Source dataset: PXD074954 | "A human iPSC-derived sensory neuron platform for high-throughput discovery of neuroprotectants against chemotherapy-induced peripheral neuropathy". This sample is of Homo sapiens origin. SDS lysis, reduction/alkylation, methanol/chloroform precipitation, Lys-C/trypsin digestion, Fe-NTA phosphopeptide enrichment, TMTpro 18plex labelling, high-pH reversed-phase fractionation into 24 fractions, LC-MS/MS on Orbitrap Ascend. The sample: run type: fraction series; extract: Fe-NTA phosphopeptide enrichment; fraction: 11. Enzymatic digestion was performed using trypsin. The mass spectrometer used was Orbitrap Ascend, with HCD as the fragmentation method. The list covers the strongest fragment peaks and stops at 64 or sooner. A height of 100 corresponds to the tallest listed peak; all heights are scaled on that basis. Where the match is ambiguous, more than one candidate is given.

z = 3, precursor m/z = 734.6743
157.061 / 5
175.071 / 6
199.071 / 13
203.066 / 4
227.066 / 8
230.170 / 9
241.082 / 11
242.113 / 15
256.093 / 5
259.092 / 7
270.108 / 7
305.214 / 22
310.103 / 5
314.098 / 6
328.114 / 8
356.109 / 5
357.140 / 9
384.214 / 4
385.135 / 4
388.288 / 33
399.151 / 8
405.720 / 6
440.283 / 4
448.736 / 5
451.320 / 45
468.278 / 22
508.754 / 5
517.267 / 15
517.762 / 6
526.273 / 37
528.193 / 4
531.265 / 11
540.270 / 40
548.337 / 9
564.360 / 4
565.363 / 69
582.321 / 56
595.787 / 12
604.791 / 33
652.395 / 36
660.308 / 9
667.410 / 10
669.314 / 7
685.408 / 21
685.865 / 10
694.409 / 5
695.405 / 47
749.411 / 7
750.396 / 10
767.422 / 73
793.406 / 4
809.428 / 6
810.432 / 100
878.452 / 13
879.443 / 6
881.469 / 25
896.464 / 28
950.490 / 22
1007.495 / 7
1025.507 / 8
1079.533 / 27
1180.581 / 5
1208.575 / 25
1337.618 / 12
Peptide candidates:
1. [TMTpro]-YNLDAS[Phospho]EEEDSNK[TMTpro] - almost certain, 99%
Modified residues: a TMTpro tag on the N-terminus, phosphorylation on S6 and a TMTpro tag on K13; Bonds covered: 11 of 12; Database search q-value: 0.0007; Order not shown by the fragments: S6-E7
Fragment assignments:
int(DS-CO): 175.071
int(DS): 203.066
int(EE-H2O): 241.082
int(EE): 259.092
tag ion: 305.214
y4 2+: 384.214
a1: 440.283
y5 2+: 448.736
y1: 451.320
b1: 468.278
y2-NH3: 548.337
y2: 565.363
b2: 582.321
y3: 652.395
a3: 667.410
b3: 695.405
y4-H2O: 749.411
y4-NH3: 750.396
y4: 767.422
b4-NH3: 793.406
b4: 810.432
y5-H2O: 878.452
y5-NH3: 879.443
b5: 881.469
y5: 896.464
b6-H3PO4: 950.490
y6-H2O: 1007.495
y6: 1025.507
b7-H3PO4: 1079.533
b8-H3PO4: 1208.575
b9-H3PO4: 1337.618